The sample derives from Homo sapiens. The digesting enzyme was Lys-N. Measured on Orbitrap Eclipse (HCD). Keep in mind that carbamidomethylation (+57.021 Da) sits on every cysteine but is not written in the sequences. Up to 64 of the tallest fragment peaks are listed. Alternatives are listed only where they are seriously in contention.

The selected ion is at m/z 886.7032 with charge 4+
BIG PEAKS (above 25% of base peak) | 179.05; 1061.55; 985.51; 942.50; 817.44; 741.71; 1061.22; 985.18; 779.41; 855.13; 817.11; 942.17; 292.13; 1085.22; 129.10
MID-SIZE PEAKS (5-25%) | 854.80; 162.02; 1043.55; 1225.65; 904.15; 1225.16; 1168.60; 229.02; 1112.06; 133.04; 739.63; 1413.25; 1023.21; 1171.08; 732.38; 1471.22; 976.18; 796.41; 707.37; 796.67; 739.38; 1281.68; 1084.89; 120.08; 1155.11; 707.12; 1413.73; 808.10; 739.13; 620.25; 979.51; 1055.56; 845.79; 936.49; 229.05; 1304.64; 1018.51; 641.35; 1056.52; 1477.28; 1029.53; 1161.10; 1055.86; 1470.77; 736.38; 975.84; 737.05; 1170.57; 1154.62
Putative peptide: KLFADAEEEQRRLGANSGLHIIIFDEIDAIC
Posterior probability: 90%
Mods: only the fixed ones; Elemental formula: C155H247N43O50S; Error: +0.3 ppm; Explained intensity: 66%; Protein: Vesicle-fusing ATPase (NSF, P46459); Protein positions: 304-334; Taxon: Homo sapiens; Observed mass: 3542.784 Da
What each peak is: y(1) at 179.05 | b(28)+++ isotope at 1061.55 | b(26)+++ isotope at 985.51 | b(25)+++ isotope at 942.50 | b(20)+++ at 741.71 | b(28)+++ at 1061.22 | b(26)+++ at 985.18 | b(21)+++ at 779.41 | b(23)+++ isotope at 855.13 | b(22)+++ at 817.11 | b(25)+++ at 942.17 | y(2) at 292.13 | b(29)+++ isotope at 1085.22 | b(23)+++ at 854.80 | b(19)++ at 1043.55 | b(22)++ at 1225.16 | b(21)++ at 1168.60 | b(20)++ at 1112.06 | C(cam) immonium at 133.04 | b(23)++ at 1281.68 | b(29)+++ at 1084.89 | F immonium at 120.08 | y(18)++ at 979.51 | b(26)++ at 1477.28